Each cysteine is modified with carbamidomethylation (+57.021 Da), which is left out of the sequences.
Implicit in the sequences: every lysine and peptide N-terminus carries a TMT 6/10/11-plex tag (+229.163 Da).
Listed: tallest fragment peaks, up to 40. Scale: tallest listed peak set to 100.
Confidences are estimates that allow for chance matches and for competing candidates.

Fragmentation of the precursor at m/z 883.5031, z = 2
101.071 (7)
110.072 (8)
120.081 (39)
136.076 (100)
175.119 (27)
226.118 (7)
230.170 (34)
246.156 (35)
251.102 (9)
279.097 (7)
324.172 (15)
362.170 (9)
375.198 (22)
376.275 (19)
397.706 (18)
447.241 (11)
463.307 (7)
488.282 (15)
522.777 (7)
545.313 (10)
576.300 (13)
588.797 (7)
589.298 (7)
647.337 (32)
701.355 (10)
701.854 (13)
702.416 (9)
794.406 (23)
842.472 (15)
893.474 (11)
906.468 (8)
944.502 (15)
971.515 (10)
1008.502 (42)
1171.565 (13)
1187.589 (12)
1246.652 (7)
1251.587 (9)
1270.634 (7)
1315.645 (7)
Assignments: {"376.275": "y1", "463.307": "y2", "101.071": "immonium Q", "230.170": "intact tag"}
Interpretation: MGGQLMLETLSK
Confidence: low, 60%
Other possibilities: other - low, 40%
Measured neutral mass: 1764.992 Da
Looks chimeric with: M(ox)AQAFVDYVQSEEGM(ox)TLLEAR (3+), giving y1 175.119, y2 246.156, y3 375.198, y4 488.282, b3 576.300, b4 647.337, y6 702.416, b5 794.406, b6 893.474, y8 906.468, b7 1008.502, b8 1171.565, y11 1251.587, b9 1270.634

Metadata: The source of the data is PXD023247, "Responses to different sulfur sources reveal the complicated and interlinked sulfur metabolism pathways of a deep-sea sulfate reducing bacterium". The material is from Oceanidesulfovibrio marinus. A sulfate-reducing bacterium isolated from deep-sea cold seep sediment was grown in sulfate-reducing medium with different added sulfur sources (sulfate, thiosulfate, sulfite, sulfide) or incubated in situ at a cold seep versus the laboratory, and its proteome was compared by TMT-labelled quantitative proteomics. The runs are high-pH reverse-phase fractions of a pooled TMT-labelled peptide mixture. Experimental condition: run type: fraction series; strain: CS1; material: cells. Digestion protease: trypsin. The measurements used Q Exactive Plus as the mass spectrometer and HCD for fragmentation.